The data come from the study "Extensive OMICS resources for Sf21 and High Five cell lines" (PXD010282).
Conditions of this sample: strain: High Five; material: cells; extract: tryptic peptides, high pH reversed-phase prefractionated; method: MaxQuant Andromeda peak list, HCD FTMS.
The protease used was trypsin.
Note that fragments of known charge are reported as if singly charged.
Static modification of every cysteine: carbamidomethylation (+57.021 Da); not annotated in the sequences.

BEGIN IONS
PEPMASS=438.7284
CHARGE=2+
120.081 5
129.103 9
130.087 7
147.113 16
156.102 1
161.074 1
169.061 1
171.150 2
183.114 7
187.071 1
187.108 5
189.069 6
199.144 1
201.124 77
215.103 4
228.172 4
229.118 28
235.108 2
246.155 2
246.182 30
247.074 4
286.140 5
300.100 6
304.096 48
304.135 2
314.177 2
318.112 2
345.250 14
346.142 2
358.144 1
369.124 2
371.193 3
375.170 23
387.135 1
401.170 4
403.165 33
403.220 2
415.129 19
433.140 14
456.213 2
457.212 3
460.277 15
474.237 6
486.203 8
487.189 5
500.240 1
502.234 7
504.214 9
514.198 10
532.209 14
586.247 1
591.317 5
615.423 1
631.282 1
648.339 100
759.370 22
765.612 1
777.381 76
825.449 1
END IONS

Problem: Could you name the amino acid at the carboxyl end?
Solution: Lysine, symbol K.

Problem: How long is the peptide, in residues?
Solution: It contains 8 residues.

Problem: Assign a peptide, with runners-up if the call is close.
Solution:
1) VEGMDVVK | 0.99

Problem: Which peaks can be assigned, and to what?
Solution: y1-H2O (129.103); y1-NH3 (130.087); y1 (147.113); int. GM-CO (161.074); int. EG-H2O (169.061); int. VV-CO (171.150); int. EG (187.071); int. DV-CO (187.108); int. GM (189.069); int. VV (199.144); a2 (201.124); int. DV (215.103); y2-H2O (228.172); b2 (229.118); y2 (246.182); int. MD (247.074); b3 (286.140); int. EGM-H2O (300.100); int. GMD (304.096); int. EGM (318.112); y3 (345.250); int. MDV (346.142); int. GMDV (403.165); int. EGMD (433.140); y4 (460.277); a5 (504.214); b5-H2O (514.198); b5 (532.209); y5 (591.317); b6 (631.282); y6 (648.339); y7-H2O (759.370); y7 (777.381)

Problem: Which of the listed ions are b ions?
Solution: b2, b3, b5 and b6.

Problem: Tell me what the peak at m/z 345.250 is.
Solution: Ion: y3. m/z: 345.250. Corresponds to the last 3 residues (VVK), charge 1+.

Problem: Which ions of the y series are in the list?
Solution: y1, y2, y3, y4, y5, y6 and y7.

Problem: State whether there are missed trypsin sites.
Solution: Count: 0.